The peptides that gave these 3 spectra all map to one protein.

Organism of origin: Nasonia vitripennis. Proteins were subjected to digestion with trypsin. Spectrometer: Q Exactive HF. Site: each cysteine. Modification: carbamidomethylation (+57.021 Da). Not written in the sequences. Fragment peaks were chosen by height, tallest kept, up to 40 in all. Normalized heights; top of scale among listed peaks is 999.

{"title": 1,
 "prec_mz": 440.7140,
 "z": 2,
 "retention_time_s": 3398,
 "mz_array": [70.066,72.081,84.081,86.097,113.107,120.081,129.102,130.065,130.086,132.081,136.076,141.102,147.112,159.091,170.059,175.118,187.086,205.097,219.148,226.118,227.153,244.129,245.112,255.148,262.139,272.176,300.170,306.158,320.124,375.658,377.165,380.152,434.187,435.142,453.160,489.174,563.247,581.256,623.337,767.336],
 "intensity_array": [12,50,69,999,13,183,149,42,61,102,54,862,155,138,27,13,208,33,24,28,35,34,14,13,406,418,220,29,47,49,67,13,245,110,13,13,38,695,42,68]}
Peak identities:
84.081  Imm-K-NH3
86.097  Imm-L/I
120.081  Imm-F
129.102  y(1)-H2O
130.086  y(1)-NH3
147.112  y(1)
159.091  Imm-W
205.097  int. FG
244.129  y(2)-H2O
245.112  y(2)-NH3
262.139  y(2)
272.176  a(2)
300.170  b(2)
320.124  int. FGD
375.658  y(6)-NH3²⁺
377.165  y(3)
434.187  y(4)
563.247  y(5)-H2O
581.256  y(5)
767.336  y(6)
Sequences that fit:
1. LWFGDDK - near certain

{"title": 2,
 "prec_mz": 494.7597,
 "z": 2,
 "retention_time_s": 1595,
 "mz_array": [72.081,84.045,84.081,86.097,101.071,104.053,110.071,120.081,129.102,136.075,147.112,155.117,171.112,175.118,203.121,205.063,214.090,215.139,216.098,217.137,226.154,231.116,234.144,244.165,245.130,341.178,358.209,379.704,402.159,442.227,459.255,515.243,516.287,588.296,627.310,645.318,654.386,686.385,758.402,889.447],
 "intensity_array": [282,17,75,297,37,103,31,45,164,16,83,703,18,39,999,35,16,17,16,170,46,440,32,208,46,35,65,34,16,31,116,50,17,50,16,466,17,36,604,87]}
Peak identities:
72.081  Imm-V
84.045  Imm-E-H2O
84.081  Imm-K-NH3
86.097  Imm-L/I
104.053  Imm-M
129.102  y(1)-H2O
147.112  y(1)
171.112  int. LG
203.121  a(2)
216.098  int. TN
217.137  int. ML-CO
226.154  y(2)-H2O
231.116  b(2)
244.165  y(2)
245.130  int. ML
341.178  y(3)-NH3
358.209  y(3)
379.704  y(7)²⁺
402.159  int. GETN
442.227  y(4)-NH3
459.255  y(4)
588.296  y(5)
627.310  y(6)-H2O
645.318  y(6)
758.402  y(7)
889.447  y(8)
Sequences that fit:
1. VMLGETNPK - near certain

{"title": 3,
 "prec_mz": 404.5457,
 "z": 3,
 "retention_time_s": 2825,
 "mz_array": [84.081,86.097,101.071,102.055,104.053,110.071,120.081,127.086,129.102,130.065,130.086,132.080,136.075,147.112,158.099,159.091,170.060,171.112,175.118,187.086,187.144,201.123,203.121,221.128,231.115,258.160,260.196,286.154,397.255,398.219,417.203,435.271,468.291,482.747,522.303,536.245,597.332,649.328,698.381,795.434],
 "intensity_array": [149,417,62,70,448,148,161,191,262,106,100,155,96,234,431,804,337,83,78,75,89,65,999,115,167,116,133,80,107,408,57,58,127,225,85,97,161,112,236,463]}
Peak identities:
84.081  Imm-K-NH3
86.097  Imm-L/I
102.055  Imm-E
104.053  Imm-M
110.071  Imm-H
129.102  y(1)-H2O
130.086  y(1)-NH3
147.112  y(1)
159.091  Imm-W
203.121  a(2)
231.115  b(2)
258.160  int. VW-CO
260.196  y(2)
286.154  int. VW
397.255  y(3)
398.219  y(7)²⁺
468.291  y(4)
482.747  y(8)-NH3²⁺
536.245  int. PTEAH
597.332  y(5)
649.328  int. PTEAHL
698.381  y(6)
795.434  y(7)
Sequences that fit:
1. MVWPTEAHLK - near certain

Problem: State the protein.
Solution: Nucleoside diphosphate kinase (A0A7M7GFR3).

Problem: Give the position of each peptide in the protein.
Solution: MVWPTEAHLK (121-130), VMLGETNPK (170-178), LWFGDDK (213-219).

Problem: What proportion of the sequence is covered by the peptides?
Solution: Coverage = 26/238 residues = 11%.